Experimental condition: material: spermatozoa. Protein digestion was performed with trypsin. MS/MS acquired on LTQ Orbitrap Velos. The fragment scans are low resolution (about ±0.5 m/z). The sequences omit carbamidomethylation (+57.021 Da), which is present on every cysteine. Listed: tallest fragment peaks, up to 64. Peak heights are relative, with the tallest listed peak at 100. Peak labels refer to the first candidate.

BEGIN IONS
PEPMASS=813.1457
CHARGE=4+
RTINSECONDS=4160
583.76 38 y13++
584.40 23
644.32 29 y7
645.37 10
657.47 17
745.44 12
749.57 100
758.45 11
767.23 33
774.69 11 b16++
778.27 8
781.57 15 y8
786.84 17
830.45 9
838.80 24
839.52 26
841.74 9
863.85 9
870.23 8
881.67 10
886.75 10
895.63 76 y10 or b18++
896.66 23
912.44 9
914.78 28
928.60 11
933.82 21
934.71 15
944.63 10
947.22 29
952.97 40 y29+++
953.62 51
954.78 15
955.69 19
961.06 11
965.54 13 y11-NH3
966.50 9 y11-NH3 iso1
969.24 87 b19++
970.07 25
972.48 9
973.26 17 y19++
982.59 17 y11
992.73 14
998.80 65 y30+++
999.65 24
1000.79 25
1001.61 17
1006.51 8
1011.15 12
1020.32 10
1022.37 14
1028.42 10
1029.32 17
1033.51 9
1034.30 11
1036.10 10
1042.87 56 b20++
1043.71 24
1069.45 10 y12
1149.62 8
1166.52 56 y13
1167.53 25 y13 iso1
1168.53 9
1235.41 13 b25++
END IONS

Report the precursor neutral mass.
Using (m/z − 1.00728) × 4, the mass is 3248.554 Da.

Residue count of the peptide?
A total of 33 residues.

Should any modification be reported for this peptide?
Nope.

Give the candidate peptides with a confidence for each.
1) NAAHGPDSVASAARELELFFPSSGGHGPANSAK: firm, 99%

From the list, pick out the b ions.
b16, b19, b20 and b25.

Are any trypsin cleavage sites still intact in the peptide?
1, C-terminal to R14.

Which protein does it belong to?
Nucleoside diphosphate kinase homolog 7 (NME7, A0A8V0XQQ4), residues 203 to 235.

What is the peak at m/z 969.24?
Peak m/z 969.24 -> b19++: the first 19 residues (NAAHGPDSVASAARELELF), charge 2+.